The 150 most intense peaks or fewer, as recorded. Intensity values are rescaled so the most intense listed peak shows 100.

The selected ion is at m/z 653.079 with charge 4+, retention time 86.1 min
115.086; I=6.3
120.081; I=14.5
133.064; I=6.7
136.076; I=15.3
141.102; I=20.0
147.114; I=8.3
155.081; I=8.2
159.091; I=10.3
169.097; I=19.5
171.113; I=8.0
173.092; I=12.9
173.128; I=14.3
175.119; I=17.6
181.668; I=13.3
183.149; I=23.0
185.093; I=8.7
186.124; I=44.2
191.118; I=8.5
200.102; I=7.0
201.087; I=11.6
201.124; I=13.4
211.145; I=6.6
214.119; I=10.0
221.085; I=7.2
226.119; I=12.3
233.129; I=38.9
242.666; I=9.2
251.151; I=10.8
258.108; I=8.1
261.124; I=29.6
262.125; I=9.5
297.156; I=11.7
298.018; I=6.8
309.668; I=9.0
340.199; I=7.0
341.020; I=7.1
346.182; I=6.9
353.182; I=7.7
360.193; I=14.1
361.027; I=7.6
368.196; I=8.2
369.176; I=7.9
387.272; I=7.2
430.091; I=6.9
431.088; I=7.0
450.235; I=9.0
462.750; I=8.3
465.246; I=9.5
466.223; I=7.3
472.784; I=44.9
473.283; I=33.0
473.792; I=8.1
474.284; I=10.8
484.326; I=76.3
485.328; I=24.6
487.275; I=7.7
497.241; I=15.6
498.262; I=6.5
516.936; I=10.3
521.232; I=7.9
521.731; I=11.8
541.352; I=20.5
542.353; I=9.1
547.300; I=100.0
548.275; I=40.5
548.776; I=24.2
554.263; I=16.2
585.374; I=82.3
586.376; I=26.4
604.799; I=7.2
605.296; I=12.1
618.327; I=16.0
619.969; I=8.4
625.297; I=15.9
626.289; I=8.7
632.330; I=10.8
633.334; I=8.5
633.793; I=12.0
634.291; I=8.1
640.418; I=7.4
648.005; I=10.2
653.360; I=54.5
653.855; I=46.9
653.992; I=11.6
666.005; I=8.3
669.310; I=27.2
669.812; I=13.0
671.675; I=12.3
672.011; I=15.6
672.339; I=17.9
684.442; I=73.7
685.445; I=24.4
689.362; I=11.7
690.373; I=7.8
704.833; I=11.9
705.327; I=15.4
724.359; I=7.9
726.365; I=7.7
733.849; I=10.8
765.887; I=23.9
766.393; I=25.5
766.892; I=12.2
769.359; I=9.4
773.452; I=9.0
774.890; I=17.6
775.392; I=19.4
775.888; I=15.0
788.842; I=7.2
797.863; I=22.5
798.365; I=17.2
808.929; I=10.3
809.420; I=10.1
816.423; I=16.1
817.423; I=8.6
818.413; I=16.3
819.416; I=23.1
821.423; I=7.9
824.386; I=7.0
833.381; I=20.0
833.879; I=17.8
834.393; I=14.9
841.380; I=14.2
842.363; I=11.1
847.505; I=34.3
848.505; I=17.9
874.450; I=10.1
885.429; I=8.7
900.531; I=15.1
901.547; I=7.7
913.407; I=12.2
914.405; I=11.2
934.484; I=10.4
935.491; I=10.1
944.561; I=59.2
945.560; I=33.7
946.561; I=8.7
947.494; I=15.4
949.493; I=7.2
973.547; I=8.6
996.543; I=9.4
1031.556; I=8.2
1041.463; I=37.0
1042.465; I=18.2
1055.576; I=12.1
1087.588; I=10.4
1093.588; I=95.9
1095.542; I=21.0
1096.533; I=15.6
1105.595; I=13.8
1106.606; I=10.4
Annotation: no assignments
Proposed peptide: no peptide assigned
Precursor neutral mass: 2608.287 Da

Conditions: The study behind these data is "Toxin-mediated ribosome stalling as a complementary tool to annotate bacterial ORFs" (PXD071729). Sample: Mycobacterium tuberculosis H37Rv. Digested with trypsin. Instrument | Orbitrap Eclipse.